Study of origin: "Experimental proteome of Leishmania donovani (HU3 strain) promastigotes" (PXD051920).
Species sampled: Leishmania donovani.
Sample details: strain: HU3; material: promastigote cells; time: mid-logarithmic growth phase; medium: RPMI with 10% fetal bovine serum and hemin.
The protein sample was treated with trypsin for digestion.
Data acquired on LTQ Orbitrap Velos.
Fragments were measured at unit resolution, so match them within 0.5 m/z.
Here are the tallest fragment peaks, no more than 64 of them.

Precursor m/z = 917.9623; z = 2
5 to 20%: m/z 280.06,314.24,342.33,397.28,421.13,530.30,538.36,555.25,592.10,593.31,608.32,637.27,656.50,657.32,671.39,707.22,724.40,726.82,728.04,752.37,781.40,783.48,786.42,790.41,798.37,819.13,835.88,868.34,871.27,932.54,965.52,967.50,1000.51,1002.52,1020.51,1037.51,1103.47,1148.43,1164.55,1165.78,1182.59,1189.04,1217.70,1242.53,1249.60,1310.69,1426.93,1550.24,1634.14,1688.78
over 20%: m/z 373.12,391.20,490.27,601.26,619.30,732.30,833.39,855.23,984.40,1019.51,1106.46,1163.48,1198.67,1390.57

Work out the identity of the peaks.
- y3 +EDK, 391.20
- y4 +V, 490.27
- y5 +E, 619.30
- y6 +I, 732.30
- y7 +T, 833.39
- y8 +V, 932.54
- y9 +S, 1019.51
- y10 +S, 1106.46
- y11 +G, 1163.48
- y16^2, 819.13
- y17^2 +V, 868.34
- b12, 1103.47
- b17, 1688.78
- y3-H2O, 373.12
- y5-H2O, 601.26
- b9-H2O, 798.37
- b11-H2O, 984.40
- b13-H2O, 1198.67
- a6, 530.30
- y9+i, 1020.51
- y11+i, 1164.55

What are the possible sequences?
1) VVSGTNNGSSVTIEVEDK (prob. 0.99)

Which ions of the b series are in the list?
b12 and b17.

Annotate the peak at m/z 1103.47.
The ion at m/z 1103.47 is b12, corresponding to the first 12 residues (VVSGTNNGSSVT), charge 1+.

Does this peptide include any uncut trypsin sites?
No, none.